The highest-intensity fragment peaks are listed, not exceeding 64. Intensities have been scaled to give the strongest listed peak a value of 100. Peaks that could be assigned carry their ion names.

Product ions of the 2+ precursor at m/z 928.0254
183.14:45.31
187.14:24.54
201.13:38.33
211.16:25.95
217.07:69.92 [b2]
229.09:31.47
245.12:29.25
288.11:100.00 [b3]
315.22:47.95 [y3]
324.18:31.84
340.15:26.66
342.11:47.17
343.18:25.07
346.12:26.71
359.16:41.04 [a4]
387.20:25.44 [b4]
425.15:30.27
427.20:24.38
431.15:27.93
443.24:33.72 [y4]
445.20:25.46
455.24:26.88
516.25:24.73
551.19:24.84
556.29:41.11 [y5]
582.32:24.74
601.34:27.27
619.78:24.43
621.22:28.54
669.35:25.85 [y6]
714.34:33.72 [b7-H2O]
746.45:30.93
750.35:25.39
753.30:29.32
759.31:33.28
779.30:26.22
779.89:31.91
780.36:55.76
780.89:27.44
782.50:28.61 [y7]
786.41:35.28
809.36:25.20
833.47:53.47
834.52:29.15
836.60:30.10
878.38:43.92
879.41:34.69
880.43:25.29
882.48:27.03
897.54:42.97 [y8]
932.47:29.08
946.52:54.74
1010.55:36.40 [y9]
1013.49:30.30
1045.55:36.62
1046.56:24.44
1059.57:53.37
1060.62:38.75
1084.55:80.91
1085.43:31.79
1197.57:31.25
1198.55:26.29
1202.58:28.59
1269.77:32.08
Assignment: SEAVTDELIDLLLKPAK
Conf.: 0.99
Modified residues: none
Theoretical neutral mass: 1854.0350 Da
Mass error: +0.7 ppm
Matched intensity: 24%
Backbone bonds with an ion: 10 of 16
From protein: Alpha/beta hydrolase fold (Tery_3781, Q10Y46)
Precursor neutral mass: 1854.036 Da
Stretches of unproven order: S1-E2, T5-L8, P15-K17

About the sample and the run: The origin of the sample is Trichodesmium erythraeum IMS101. Experimental condition: strain: IMS101. Proteolysis was carried out with trypsin. Run on Orbitrap Fusion. Expect fragment mass errors of up to 0.5 m/z.